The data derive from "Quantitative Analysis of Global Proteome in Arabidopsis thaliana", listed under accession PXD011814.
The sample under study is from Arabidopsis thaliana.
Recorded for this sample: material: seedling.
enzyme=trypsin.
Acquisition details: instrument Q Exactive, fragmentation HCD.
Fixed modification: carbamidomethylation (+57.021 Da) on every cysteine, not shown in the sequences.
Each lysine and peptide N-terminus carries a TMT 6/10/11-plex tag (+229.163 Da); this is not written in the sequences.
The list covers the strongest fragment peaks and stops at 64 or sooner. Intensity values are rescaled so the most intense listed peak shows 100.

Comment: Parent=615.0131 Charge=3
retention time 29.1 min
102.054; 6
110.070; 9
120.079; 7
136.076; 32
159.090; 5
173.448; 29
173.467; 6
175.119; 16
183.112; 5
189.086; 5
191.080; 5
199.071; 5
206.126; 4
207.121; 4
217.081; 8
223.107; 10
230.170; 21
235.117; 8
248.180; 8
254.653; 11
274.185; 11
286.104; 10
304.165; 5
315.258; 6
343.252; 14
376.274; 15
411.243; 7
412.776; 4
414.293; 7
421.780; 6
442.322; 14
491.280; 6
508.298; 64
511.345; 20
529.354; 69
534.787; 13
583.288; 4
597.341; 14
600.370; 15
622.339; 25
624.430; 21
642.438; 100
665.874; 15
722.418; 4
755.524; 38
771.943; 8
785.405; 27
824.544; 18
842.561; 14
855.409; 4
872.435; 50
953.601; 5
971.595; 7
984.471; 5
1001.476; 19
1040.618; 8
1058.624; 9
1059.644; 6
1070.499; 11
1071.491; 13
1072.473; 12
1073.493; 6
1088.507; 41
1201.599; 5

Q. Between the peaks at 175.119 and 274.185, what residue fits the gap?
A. The gap amounts to 99.066; the matching residue is valine (V) at residue mass 99.068.

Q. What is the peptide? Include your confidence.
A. IVSLLSESYNPHVR
Probability correct: 99%
Competing matches: n/a

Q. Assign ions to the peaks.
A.
ion	m/z
immonium E	102.054
immonium H	110.070
immonium Y	136.076
y1	175.119
int SE-CO	189.086
int SE-H2O	199.071
y3²⁺	206.126
int PH-CO	207.121
int SE	217.081
whole tag	230.170
int PH	235.117
y4²⁺	254.653
y2	274.185
a1	315.258
b1	343.252
y3	411.243
b2	442.322
y4	508.298
b3-H2O	511.345
b3	529.354
y5	622.339
b4-H2O	624.430
b4	642.438
b5	755.524
y6	785.405
b6-H2O	824.544
b6	842.561
y7-NH3	855.409
y7	872.435
b7	971.595
y8	1001.476
b8-H2O	1040.618
b8	1058.624
y9-H2O	1070.499
y9-NH3	1071.491
y9	1088.507
y10	1201.599

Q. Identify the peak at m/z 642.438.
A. m/z: 642.438 | Ion: b4 | Description: the first 4 residues (IVSL), charge 1+